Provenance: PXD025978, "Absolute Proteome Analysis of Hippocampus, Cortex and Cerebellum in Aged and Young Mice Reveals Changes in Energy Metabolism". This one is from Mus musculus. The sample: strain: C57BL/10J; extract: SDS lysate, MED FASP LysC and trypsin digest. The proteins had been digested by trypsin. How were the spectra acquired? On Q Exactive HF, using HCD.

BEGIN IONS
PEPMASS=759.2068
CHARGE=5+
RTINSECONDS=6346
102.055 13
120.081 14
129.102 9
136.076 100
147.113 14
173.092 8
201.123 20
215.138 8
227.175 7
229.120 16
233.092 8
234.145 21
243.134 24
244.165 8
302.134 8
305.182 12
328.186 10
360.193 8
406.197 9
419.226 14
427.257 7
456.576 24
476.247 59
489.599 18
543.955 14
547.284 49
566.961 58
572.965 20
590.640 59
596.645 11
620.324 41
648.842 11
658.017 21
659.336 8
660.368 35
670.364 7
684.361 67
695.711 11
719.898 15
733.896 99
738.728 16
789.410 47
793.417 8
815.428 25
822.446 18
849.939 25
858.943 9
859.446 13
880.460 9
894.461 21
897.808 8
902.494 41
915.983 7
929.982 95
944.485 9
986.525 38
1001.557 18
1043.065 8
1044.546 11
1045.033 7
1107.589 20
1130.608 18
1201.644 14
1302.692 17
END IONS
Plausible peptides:
- TRTTSHGRVGATAAVYSAAILEYLTAEVLELAGNASK, 99%
Chemical formula: C165H271N47O55
Mass error: +3.2 ppm
Matched intensity: 82%
Cleavages seen: 23 of 36
Source protein: Histone H2A.V (H2az2, Q3THW5)
Protein positions: 39-75
Organism: Mus musculus
Measured neutral mass: 3790.998 Da
Ion assignments:
y1 147.113
y2 234.145
y3 305.182
y4 419.226
y5 476.247
y7 660.368
y8 789.410
y9 902.494
y10 1001.557
y11 1130.608
y12 1201.644
y13 1302.692
b5 547.284
b13(2+) 648.842
b14(2+) 684.361
b14(3+) 456.576
b15(2+) 733.896
b15(3+) 489.599
b16(2+) 815.428
b16(3+) 543.955
b17(2+) 858.943
b17(3+) 572.965
b18(2+) 894.461
b18(3+) 596.645
b19(2+) 929.982
b19(3+) 620.324
b20(2+) 986.525
b20(3+) 658.017
b21(2+) 1043.065
b21(3+) 695.711
b22(2+) 1107.589
b22(3+) 738.728
y1-H2O 129.102
b17-H2O(2+) 849.939
AT internal 173.092
EV-CO internal 201.123
LT internal 215.138
IL internal 227.175
EV internal 229.120
LE internal 243.134
TAE internal 302.134
LEY internal 406.197
AILE internal 427.257
imm E 102.055
imm Y 136.076
b17(2+) isotope 859.446